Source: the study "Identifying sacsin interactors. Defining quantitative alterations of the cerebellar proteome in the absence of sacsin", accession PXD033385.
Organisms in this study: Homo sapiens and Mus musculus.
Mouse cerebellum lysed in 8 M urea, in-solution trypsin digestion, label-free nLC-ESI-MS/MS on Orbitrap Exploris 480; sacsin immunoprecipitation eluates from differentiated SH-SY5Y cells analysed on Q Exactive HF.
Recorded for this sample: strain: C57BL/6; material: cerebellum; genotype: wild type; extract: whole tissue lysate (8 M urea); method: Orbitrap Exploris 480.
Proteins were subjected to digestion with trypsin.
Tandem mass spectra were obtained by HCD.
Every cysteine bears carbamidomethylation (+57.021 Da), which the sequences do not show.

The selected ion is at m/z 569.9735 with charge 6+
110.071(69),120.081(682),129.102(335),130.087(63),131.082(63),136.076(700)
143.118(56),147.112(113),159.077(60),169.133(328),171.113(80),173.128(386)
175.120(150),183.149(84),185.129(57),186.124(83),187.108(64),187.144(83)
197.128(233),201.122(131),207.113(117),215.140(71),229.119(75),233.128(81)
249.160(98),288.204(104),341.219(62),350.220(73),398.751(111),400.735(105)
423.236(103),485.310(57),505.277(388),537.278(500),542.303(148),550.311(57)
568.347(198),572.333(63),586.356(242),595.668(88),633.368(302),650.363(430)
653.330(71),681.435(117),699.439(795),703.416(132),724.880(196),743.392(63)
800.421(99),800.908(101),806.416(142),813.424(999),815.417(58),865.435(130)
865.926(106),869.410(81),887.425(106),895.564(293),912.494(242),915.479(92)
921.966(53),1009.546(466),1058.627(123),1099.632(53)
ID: NVREATESFASDPILYRPVAVALDTKGPEIR [probable, 90%]
Mods: none; Molecular formula: C151H244N42O48; Monoisotopic mass: 3413.7943 Da; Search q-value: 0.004; Protein match: Pyruvate kinase PKM (Pkm, P52480); Position in protein: 90-120; Precursor neutral mass: 3413.797 Da
Interpreted peaks: immonium Y (136.08) | immonium F (120.08) | y17 3+ (633.37) | y1 (175.12) | y19 3+ (703.42) | b8 (887.43) | y7 2+ (400.74) | y2 (288.20) | y16 3+ (595.67) | a2 (186.12) | b8-H2O (869.41) | b6-H2O (653.33) | int(VAVA) (341.22) | y10 2+ (550.31)
Likely co-fragmented peptide: KASVVTLPVYLNFTR (3+), giving y3 (423.24) | b5 (485.31) | y4 (537.28) | b6 (586.36) | y5 (650.36) | b7 (699.44) | y6 (813.42) | b9 (895.56) | y7 (912.49) | y8 (1009.55) | b10 (1058.63)